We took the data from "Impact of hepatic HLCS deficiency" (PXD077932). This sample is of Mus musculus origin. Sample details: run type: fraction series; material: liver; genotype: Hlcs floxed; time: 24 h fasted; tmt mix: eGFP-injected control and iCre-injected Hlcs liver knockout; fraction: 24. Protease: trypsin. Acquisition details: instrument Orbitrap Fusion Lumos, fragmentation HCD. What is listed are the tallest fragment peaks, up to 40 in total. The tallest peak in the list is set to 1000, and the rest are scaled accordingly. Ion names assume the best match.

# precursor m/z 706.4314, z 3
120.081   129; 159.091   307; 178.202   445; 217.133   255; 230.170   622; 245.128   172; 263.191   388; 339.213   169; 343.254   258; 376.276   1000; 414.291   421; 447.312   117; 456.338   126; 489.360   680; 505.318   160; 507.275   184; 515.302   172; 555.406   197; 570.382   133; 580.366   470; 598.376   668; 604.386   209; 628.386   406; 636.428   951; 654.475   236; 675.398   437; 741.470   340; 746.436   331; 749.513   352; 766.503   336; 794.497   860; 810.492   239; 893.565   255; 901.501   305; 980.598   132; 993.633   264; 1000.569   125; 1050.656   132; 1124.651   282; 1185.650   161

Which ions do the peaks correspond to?
376.276 -> y1 | 489.360 -> y2 | 636.428 -> y3 | 749.513 -> y4 | 993.633 -> y6 | 1050.656 -> y7 | 343.254 -> b1 | 414.291 -> b2 | 598.376 -> b4 | 794.497 -> b6 | 893.565 -> b7 | 980.598 -> b8 | 1124.651 -> b10 | 580.366 -> b4-H2O | 570.382 -> a4 | 766.503 -> a6 | 217.133 -> int. PF-CO | 245.128 -> int. PF | 120.081 -> Imm-F | 230.170 -> tag ion

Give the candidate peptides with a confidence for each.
{"[TMT6plex]-IAPSPVVSSGPFLFIK[TMT6plex]": "99%"}
Looks chimeric with: [TMT6plex]-VDAILC[Carbamidomethyl]VAGGWAGGNAK[TMT6plex], 3+, precursor 706.39. Ions: 447.312 -> y2 | 515.302 -> b3 | 628.386 -> b4 | 675.398 -> y5 | 741.470 -> b5 | 746.436 -> y6 | 901.501 -> b6 | 1000.569 -> b7 | 1185.650 -> b10